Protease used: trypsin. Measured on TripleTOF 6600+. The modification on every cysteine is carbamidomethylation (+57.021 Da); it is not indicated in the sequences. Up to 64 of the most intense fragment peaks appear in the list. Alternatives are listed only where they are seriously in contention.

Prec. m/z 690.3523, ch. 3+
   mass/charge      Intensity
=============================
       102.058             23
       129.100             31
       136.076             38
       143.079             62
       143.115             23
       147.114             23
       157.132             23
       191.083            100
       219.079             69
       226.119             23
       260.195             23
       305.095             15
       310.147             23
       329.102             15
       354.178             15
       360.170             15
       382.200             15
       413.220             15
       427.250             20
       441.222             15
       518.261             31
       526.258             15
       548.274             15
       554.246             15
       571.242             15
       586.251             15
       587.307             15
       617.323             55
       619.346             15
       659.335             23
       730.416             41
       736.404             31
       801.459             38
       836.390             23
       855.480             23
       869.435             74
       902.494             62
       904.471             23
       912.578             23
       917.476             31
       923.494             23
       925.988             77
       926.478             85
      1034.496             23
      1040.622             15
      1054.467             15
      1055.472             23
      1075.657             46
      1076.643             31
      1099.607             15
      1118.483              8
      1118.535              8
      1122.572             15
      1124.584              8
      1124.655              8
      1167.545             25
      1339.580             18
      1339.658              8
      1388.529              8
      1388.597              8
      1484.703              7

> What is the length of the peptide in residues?
The peptide has 19 residues.

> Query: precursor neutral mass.
2068.035 Da, which is the difference m/z − 1.00728 multiplied by 3.

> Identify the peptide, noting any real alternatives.
SMLDVNHQELTALVDNAAK
Est. probability: 99%

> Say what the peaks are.
147.11 y1; 191.08 a2; 219.08 b2; 518.26 y5; 617.32 y6; 730.42 y7; 801.46 y8; 869.44 y16^2+; 902.49 y9; 917.48 y17-NH3^2+; 925.99 y17^2+; 1054.47 b9; 1167.55 b10; 1339.66 b12

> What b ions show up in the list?
b2, b9, b10 and b12.